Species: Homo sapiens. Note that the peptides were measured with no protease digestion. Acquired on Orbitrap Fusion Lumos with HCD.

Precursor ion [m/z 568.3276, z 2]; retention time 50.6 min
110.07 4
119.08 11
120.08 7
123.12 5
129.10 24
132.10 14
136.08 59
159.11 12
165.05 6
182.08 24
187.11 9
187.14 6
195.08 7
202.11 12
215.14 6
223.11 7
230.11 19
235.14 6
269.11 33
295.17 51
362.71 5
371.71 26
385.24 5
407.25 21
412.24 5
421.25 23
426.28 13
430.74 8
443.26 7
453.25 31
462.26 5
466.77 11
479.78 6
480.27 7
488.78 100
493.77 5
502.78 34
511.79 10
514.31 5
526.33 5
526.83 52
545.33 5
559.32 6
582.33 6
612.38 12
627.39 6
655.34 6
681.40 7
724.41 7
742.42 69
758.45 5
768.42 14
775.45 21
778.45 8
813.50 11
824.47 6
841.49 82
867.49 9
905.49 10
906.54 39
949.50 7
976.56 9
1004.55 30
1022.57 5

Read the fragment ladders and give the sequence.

The precursor at m/z 568.3276, charge 2+, has a neutral mass of 1134.641 Da.

From a start of water plus a proton (19.018), the y ions read from the C-terminal end:
y1 132.10: +113.08 = L/I
y2 295.17: +163.07 = Y
y ion 778.45: +483.28 = an open gap
y ion 906.54: +128.09 = K
Final y -> MH+: 229.11 = possibly Q + T

b series, N-terminal residue first, counted from a proton (1.007):
b2 230.11: +229.10 = possibly Q + T
b4 514.31: +284.20 = possibly K + R
b5 627.39: +113.08 = L/I
b6 742.42: +115.03 = D
b7 841.49: +99.07 = V
b8 1004.55: +163.06 = Y
Spacing between the final b ion and MH+ minus water: 113.09 = L/I

b 514.31 plus y 778.45 differs from the neutral mass plus two protons by 156.10 = R

Result: <gap 229.10>KRLDVYL, incomplete where a mass is shown. Each L may be isoleucine.

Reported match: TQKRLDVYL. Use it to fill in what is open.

TQ weighs 229.106, for the gap of 229.10.
Total: 1134.640 Da calculated, 1134.641 Da from the precursor.

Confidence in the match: confident
Assignments: y_1 at 132.10 | y_2 at 295.17 | y_6 at 778.45 | y_7 at 906.54 | b_2 at 230.11 | b_4 at 514.31 | b_5 at 627.39 | b_6 at 742.42 | b_6^2 at 371.71 | b_7 at 841.49 | b_7^2 at 421.25 | b_8 at 1004.55 | b_8^2 at 502.78 | b_6-18 at 724.41 | b_6-18^2 at 362.71 | b_7-17 at 824.47 | b_7-18^2 at 412.24 | b_8-18^2 at 493.77 | a_7 at 813.50 | a_8 at 976.56 | precursor-18^2 at 559.32 | imm(Y) at 136.08